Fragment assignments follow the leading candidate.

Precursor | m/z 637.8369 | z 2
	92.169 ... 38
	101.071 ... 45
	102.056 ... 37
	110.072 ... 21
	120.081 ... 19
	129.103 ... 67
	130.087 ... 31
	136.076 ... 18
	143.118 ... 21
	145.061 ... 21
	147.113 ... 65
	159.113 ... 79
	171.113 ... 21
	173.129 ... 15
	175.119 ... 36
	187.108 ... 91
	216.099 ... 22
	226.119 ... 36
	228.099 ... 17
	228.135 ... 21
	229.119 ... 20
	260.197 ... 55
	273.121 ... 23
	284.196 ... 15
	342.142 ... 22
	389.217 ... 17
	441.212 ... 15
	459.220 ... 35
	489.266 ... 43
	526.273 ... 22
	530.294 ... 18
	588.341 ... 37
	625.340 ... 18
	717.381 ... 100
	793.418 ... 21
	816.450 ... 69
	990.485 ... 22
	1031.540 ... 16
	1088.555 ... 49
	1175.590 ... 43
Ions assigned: 101.071 Q immonium, 102.056 E immonium, 129.103 y1-18, 130.087 y1-17, 145.061 int(SG), 147.113 y1, 159.113 a2, 187.108 b2, 216.099 int(SQ), 226.119 b3-18, 228.135 int(QV), 229.119 int(VE), 260.197 y2, 273.121 int(GSQ), 441.212 b5-18, 459.220 b5, 489.266 y4, 588.341 y5, 717.381 y6, 816.450 y7, 1031.540 y9, 1088.555 y10, 1175.590 y11
First choice: VSGSQVEVNDIK (very strong)
Mods: none; Elemental formula: C53H91N15O21; Calculated mass: 1273.6514 Da; Intensity explained: 74%; Order taken from the database: S4-Q5, N9-D10

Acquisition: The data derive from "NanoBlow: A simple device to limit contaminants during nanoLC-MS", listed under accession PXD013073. Sample: Mus musculus. Recorded for this sample: material: brain tryptic digest; dose: 100 ng peptide injected. For digestion, trypsin was used. Data were collected with HCD fragmentation on Q Exactive.